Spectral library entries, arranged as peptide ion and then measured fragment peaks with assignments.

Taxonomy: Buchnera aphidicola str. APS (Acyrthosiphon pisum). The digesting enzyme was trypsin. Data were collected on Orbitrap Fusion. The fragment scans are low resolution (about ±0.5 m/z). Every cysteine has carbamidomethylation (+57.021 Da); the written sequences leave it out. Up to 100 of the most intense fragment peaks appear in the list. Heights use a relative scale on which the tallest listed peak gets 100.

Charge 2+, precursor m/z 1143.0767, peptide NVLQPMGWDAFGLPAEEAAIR
120.01 Th / 15 <immonium F>
129.14 Th / 16
137.17 Th / 16
147.25 Th / 18
159.01 Th / 16 <immonium W>
169.26 Th / 15
175.05 Th / 17 <y1>
186.06 Th / 50 <a2>
187.06 Th / 22
198.04 Th / 22
214.13 Th / 74 <b2>
215.20 Th / 25
216.09 Th / 20
242.13 Th / 26
258.11 Th / 16
284.76 Th / 18
300.15 Th / 21
311.11 Th / 20
327.19 Th / 51 <b3>
328.25 Th / 20
341.08 Th / 17
353.96 Th / 15
359.29 Th / 22 <y3>
381.14 Th / 17
383.46 Th / 23
388.98 Th / 16
410.34 Th / 19
426.22 Th / 16
430.26 Th / 15 <y4>
432.20 Th / 17
435.11 Th / 19
439.14 Th / 17
441.14 Th / 17
444.22 Th / 17
449.29 Th / 16
456.34 Th / 20
488.23 Th / 18
495.94 Th / 23
498.14 Th / 19
510.99 Th / 16
520.28 Th / 18
522.45 Th / 16
524.24 Th / 16
541.26 Th / 16
555.22 Th / 15
556.39 Th / 28
559.27 Th / 28 <y5>
566.38 Th / 23
569.26 Th / 18
570.29 Th / 34
585.37 Th / 19
596.42 Th / 16
605.32 Th / 34
610.47 Th / 15
615.37 Th / 16
616.46 Th / 18
621.20 Th / 25
641.25 Th / 17
647.75 Th / 24
669.36 Th / 17
689.87 Th / 18
690.89 Th / 20
692.28 Th / 27
717.58 Th / 18
722.23 Th / 19
727.89 Th / 24
733.54 Th / 19
736.45 Th / 17
748.60 Th / 18
765.39 Th / 15
767.20 Th / 16
789.45 Th / 24
792.54 Th / 21
805.71 Th / 28
806.86 Th / 17
812.31 Th / 27
814.47 Th / 19
827.99 Th / 16
838.75 Th / 15
856.49 Th / 100 <y8>
857.49 Th / 25 <y8 iso1>
863.33 Th / 20
866.72 Th / 28
891.59 Th / 18
897.54 Th / 27
916.22 Th / 64 <y17²⁺>
917.08 Th / 22
940.40 Th / 20
969.52 Th / 26 <y9>
971.27 Th / 35
1002.69 Th / 21
1026.63 Th / 45 <y10>
1027.63 Th / 68 <y19-H2O²⁺>
1053.30 Th / 21
1111.71 Th / 20
1173.89 Th / 25
1229.80 Th / 17
1244.78 Th / 26 <y12>
1245.74 Th / 17 <y12 iso1>
1359.79 Th / 29 <y13>
Probability: 99%

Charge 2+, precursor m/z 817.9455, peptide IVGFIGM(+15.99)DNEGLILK
120.06 Th / 89 <immonium F>
129.09 Th / 51 <y1-H2O>
130.07 Th / 29
136.03 Th / 51
141.01 Th / 23
147.15 Th / 38 <y1>
153.14 Th / 29
155.06 Th / 24
157.08 Th / 24
159.04 Th / 42
162.09 Th / 37
169.15 Th / 29
171.11 Th / 37
173.07 Th / 22
175.10 Th / 30
183.17 Th / 28
185.18 Th / 100 <a2>
186.14 Th / 45
187.14 Th / 44
195.11 Th / 26 <b2-H2O>
197.13 Th / 23
199.12 Th / 65
200.21 Th / 90
201.19 Th / 25
202.16 Th / 23
213.13 Th / 71 <b2>
215.15 Th / 33
228.22 Th / 38
229.18 Th / 31
231.25 Th / 28
233.14 Th / 70
234.10 Th / 37
241.14 Th / 28
244.20 Th / 27
245.09 Th / 30
258.12 Th / 40
261.16 Th / 29
270.15 Th / 35 <b3>
272.12 Th / 23
286.19 Th / 45
287.16 Th / 25
291.14 Th / 23
301.28 Th / 43
304.14 Th / 28
319.25 Th / 23
327.16 Th / 32
328.21 Th / 23
342.21 Th / 32
357.20 Th / 25
373.33 Th / 28 <y3>
389.23 Th / 64
395.19 Th / 25
412.40 Th / 23
459.45 Th / 24
485.42 Th / 22
501.23 Th / 23
502.30 Th / 25 <a5>
510.36 Th / 23
514.73 Th / 26
517.33 Th / 23
529.30 Th / 34
530.47 Th / 24
543.27 Th / 37 <y5>
544.24 Th / 23
545.44 Th / 25
555.39 Th / 26
559.48 Th / 26 <a6>
587.49 Th / 24 <b6>
588.54 Th / 23
610.07 Th / 29 <y11²⁺>
614.97 Th / 33
624.02 Th / 39
632.13 Th / 24
637.31 Th / 28
642.44 Th / 33
647.54 Th / 27
657.53 Th / 24
661.43 Th / 30
663.39 Th / 32
692.51 Th / 37
742.45 Th / 30
746.52 Th / 24
757.58 Th / 56
775.57 Th / 28
786.09 Th / 27
820.62 Th / 30
842.59 Th / 28
860.59 Th / 33
883.69 Th / 24
909.36 Th / 23
939.71 Th / 23
947.75 Th / 22
956.25 Th / 61
1041.54 Th / 52
1048.70 Th / 27 <y9>
1105.59 Th / 66 <y10>
1106.62 Th / 23 <y10 iso1>
1110.47 Th / 28
1218.98 Th / 32
1326.81 Th / 28
Probability: 99%

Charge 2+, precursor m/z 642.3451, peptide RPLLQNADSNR
120.13 Th / 16
129.04 Th / 35 <a1>
130.04 Th / 7
147.04 Th / 18
157.02 Th / 20
171.12 Th / 6
173.21 Th / 18
175.21 Th / 22 <y1>
180.14 Th / 14
183.21 Th / 9
195.23 Th / 6
198.14 Th / 6
201.23 Th / 50
202.24 Th / 13
211.10 Th / 6
212.13 Th / 7
213.19 Th / 7
215.18 Th / 9
217.24 Th / 7
229.13 Th / 63
230.11 Th / 15
237.16 Th / 7 <b2-NH3>
244.25 Th / 8
258.15 Th / 8
301.22 Th / 7
306.19 Th / 10
325.38 Th / 9
342.21 Th / 9
363.11 Th / 20
364.23 Th / 8
371.31 Th / 6
376.20 Th / 59 <y3>
397.25 Th / 9
401.34 Th / 8
432.17 Th / 9
436.23 Th / 9
452.30 Th / 9 <a4>
454.42 Th / 6
462.49 Th / 12 <b4-H2O>
471.38 Th / 11
472.20 Th / 9
492.19 Th / 7
495.71 Th / 11
496.48 Th / 10
498.34 Th / 8
506.19 Th / 7
520.30 Th / 13
527.67 Th / 6
528.29 Th / 15
537.99 Th / 8
542.50 Th / 14
543.28 Th / 7
551.04 Th / 6
578.32 Th / 11
579.32 Th / 18
580.43 Th / 10
582.93 Th / 10
589.70 Th / 8
591.13 Th / 9
595.08 Th / 7
597.54 Th / 9
608.39 Th / 6 <b5>
609.62 Th / 8
610.33 Th / 13
612.85 Th / 34
614.32 Th / 10
621.65 Th / 6
623.64 Th / 8
624.53 Th / 15
625.33 Th / 16
633.72 Th / 100 <p-H2O²⁺>
634.78 Th / 11
676.36 Th / 9 <y6>
680.29 Th / 21
681.35 Th / 8
682.39 Th / 6
704.46 Th / 6 <b6-H2O>
776.35 Th / 7 <b7-NH3>
778.68 Th / 7
794.47 Th / 32
795.42 Th / 20
796.54 Th / 10
860.43 Th / 6
877.40 Th / 23
878.59 Th / 9
891.64 Th / 15
908.50 Th / 63 <b8>
909.44 Th / 8 <b8 iso1>
941.57 Th / 24
942.45 Th / 15
977.78 Th / 7
990.61 Th / 12
991.45 Th / 11
1030.70 Th / 9 <y9>
1054.60 Th / 12
1055.57 Th / 19
1109.77 Th / 8
1127.72 Th / 25 <y10>
1128.69 Th / 8 <y10 iso1>
1224.63 Th / 8
Probability: 99%

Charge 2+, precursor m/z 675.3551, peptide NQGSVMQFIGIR
115.12 Th / 19
120.06 Th / 47 <immonium F>
129.06 Th / 59
132.11 Th / 29
136.11 Th / 82
147.13 Th / 35
157.09 Th / 32 <y1-H2O>
159.07 Th / 27
171.11 Th / 35
175.11 Th / 62 <y1>
183.21 Th / 29
185.15 Th / 42
187.18 Th / 100
193.03 Th / 32
199.25 Th / 39
201.17 Th / 30
209.12 Th / 22
213.25 Th / 20
215.19 Th / 43 <a2>
217.06 Th / 19
226.13 Th / 29 <b2-NH3>
227.26 Th / 37
228.28 Th / 49
233.14 Th / 29
243.09 Th / 31 <b2>
249.18 Th / 22
250.23 Th / 22
251.13 Th / 21
260.09 Th / 21
278.80 Th / 23
284.26 Th / 32
286.18 Th / 25
295.28 Th / 24
299.22 Th / 23
300.19 Th / 19
303.28 Th / 24
315.31 Th / 27
319.21 Th / 26
325.09 Th / 25
332.07 Th / 31
336.92 Th / 22
345.26 Th / 24 <y3>
350.18 Th / 28
352.19 Th / 21
369.28 Th / 24 <b4-H2O>
370.24 Th / 23
375.25 Th / 23
377.25 Th / 20
385.25 Th / 25
400.81 Th / 22
407.22 Th / 18
419.25 Th / 23
432.45 Th / 20
440.36 Th / 20 <y4-H2O>
446.35 Th / 27
452.06 Th / 24
456.25 Th / 43
457.33 Th / 25
473.53 Th / 26
486.15 Th / 20 <b5>
506.16 Th / 20
510.40 Th / 21
531.33 Th / 19
548.39 Th / 25
557.28 Th / 23
576.39 Th / 25
592.15 Th / 25
605.46 Th / 19 <y5>
609.45 Th / 23
621.16 Th / 19
623.43 Th / 22
647.40 Th / 24
649.37 Th / 21
658.44 Th / 21
660.39 Th / 29
666.37 Th / 28 <p-H2O²⁺>
683.98 Th / 19
704.23 Th / 20
716.49 Th / 19
722.37 Th / 21
733.49 Th / 42 <y6>
736.16 Th / 19
756.40 Th / 18
764.67 Th / 26
775.91 Th / 19
780.40 Th / 21
808.54 Th / 20
836.69 Th / 27
837.40 Th / 33
838.54 Th / 24
863.84 Th / 47
864.58 Th / 44 <y7>
865.62 Th / 23 <y7 iso1>
963.51 Th / 24 <y8>
1050.71 Th / 32 <y9>
1107.64 Th / 77 <y10>
1108.74 Th / 22 <y10 iso1>
1121.50 Th / 20
1122.77 Th / 25
1135.84 Th / 20
Probability: 99%